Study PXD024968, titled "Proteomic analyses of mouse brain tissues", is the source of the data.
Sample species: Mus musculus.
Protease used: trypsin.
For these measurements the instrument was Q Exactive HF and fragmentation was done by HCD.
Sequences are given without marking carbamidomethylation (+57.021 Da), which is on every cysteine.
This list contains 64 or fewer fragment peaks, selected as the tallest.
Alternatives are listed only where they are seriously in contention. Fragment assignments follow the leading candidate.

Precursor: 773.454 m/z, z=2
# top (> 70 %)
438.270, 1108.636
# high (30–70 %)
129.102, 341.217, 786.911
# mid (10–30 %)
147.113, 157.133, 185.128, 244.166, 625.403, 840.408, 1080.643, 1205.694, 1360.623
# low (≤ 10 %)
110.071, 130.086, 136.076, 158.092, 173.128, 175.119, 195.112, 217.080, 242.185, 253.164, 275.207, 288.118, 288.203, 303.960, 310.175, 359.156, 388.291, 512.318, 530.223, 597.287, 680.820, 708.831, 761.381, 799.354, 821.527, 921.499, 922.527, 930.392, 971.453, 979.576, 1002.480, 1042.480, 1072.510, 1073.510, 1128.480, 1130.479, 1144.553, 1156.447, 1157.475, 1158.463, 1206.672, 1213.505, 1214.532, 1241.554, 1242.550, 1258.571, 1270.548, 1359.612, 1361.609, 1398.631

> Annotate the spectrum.
y1 +K	147.113
y2 +P	244.166
y3 +P	341.217
y4 +P	438.270
y9	921.499
b4	512.318
b5 +I	625.403
b7 +PV	821.527
b10 +TGE	1108.636
b11 +P	1205.694
y1-H2O	129.102
y1-NH3	130.086
b2-NH3	253.164
a10	1080.643
int PP	195.112
int TGE	288.118

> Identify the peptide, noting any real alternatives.
LRLEIPVTGEPPPK
Conf.: 99%

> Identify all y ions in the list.
y1, y2, y3, y4 and y9.